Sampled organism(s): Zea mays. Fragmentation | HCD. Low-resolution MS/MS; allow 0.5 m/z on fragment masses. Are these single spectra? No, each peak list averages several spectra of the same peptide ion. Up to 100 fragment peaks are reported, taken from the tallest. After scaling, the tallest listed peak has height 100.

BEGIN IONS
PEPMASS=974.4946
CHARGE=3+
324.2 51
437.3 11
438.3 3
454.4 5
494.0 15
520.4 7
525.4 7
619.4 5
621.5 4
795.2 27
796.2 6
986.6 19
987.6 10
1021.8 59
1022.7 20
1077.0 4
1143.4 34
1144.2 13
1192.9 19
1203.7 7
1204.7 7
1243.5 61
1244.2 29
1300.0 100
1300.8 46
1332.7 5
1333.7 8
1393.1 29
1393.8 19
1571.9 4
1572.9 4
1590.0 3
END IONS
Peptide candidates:
#1 HWITVNEPNIEPIGGYDQGYLPPRR (0.90)
Modifications: none; Elemental formula: C133H197N37O38; Calculated mass: 2920.4620 Da; Matched intensity: 75%; Backbone bonds with an ion: 10 of 24; Order not fixed by the main ion series: N6-E7, P8-I10, P12-D17, Q18-L21, P22-R25
Peak assignments: 525.4 y4, 986.6 y8, 494.0 y8 2+, 795.2 y14 2+, 1021.8 y18 2+, 1143.4 y20 2+, 1192.9 y21 2+, 1243.5 y22 2+, 1300.0 y23 2+, 1393.1 y24 2+, 324.2 b2, 437.3 b3, 1204.7 b10, 1333.7 b11, 621.5 y5-NH3, 1571.9 y14-NH3, 520.4 b4-H2O, 619.4 b5-H2O, 438.3 b3 isotope, 987.6 y8 isotope, 1572.9 y14-NH3 isotope